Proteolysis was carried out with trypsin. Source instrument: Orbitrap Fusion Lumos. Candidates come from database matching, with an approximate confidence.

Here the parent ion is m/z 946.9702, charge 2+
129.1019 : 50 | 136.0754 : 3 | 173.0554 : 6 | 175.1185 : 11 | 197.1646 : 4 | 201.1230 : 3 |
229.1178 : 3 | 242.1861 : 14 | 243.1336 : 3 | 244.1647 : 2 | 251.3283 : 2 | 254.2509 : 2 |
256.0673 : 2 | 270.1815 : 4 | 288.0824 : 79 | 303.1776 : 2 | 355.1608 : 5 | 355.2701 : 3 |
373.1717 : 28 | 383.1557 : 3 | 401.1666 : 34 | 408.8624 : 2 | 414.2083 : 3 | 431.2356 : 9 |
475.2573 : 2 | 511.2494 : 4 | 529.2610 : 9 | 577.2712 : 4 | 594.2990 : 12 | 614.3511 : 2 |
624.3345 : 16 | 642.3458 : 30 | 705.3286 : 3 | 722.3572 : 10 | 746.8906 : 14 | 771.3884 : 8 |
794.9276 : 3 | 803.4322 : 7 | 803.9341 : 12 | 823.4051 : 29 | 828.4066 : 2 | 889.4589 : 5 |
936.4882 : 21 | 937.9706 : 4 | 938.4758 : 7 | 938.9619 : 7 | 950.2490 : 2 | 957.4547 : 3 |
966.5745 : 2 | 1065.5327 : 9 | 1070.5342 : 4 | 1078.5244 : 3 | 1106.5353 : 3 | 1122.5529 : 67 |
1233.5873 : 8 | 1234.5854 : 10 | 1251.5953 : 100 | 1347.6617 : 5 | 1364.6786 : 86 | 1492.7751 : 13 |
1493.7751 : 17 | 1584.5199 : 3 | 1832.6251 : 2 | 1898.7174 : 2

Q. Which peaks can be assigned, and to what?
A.
imm Y: 136.0754
b2: 173.0554
y1: 175.1185
int DL-CO: 201.1230
int DL: 229.1178
int LK: 242.1861
int IE: 243.1336
b3: 288.0824
y2: 303.1776
int LKI: 355.2701
a4: 373.1717
b4-H2O: 383.1557
b4: 401.1666
y3-NH3: 414.2083
y3: 431.2356
b5-H2O: 511.2494
b5: 529.2610
y4-NH3: 577.2712
y4: 594.2990
a6: 614.3511
b6-H2O: 624.3345
b6: 642.3458
y5-NH3: 705.3286
y5: 722.3572
y12++: 746.8906
b7: 771.3884
y13++: 803.4322
y13++ iso1: 803.9341
y6: 823.4051
b8: 828.4066
y15++: 889.4589
y7: 936.4882
precursor-H2O++: 937.9706
precursor-H2O++ iso1: 938.4758
b9: 957.4547
y8: 1065.5327
b10: 1070.5342
y9: 1122.5529
y10-H2O: 1233.5873
y10-H2O iso1: 1234.5854
y10: 1251.5953
y11-NH3: 1347.6617
y11: 1364.6786
y12: 1492.7751
y12 iso1: 1493.7751

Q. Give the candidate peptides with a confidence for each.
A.
#1 N[Deamidated]GDLKIEGEITQYQQR (99%)

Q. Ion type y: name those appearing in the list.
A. y1, y2, y3, y4, y5, y6, y7, y8, y9, y10, y11, y12, y13 and y15.